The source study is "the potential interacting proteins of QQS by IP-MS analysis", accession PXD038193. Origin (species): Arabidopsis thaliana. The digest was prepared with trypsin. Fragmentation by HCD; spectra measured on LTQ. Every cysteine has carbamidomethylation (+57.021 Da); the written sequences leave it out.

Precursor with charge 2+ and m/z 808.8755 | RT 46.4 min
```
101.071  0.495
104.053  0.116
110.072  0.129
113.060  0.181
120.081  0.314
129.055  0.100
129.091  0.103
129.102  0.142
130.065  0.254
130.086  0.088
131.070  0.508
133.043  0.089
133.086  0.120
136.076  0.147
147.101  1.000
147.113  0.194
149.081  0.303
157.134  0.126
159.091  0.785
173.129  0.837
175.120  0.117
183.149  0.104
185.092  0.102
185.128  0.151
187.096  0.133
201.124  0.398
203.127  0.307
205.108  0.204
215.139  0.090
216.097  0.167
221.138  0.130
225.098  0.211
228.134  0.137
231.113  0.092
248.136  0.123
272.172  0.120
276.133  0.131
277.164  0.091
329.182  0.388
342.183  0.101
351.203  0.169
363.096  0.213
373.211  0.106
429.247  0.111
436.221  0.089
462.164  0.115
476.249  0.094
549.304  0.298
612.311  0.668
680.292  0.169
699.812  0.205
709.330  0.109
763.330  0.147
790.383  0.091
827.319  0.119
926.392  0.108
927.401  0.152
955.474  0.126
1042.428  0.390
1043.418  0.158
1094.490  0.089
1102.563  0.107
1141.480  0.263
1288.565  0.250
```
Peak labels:
147.113 → y1 +K
351.203 → y3 +GF
549.304 → y5 +PT
709.330 → y6 +C
927.401 → y7 +W(diox)
1042.428 → y8 +D
1288.565 → y10 +FV
201.124 → b2 +TV
329.182 → b3 +Q
476.249 → b4 +F
129.102 → y1-H2O
130.086 → y1-NH3
699.812 → y11-H2O^2+
173.129 → a2
101.071 → imm. Q
120.081 → imm. F
133.043 → imm. C(cam)
159.091 → imm. W
Putative peptide: TVQFVDW(diox)CPTGFK [fairly high, 90%]
Mods: dioxidation on W7 | Formula: C74H105N17O22S | Calculated monoisotopic mass: 1615.7341 Da | Precursor mass error: +1.5 ppm | Matched intensity: 39% | Backbone bonds with an ion: 9 of 12 | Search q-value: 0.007 | Order not shown by the fragments: T1-V2, P9-T10, G11-F12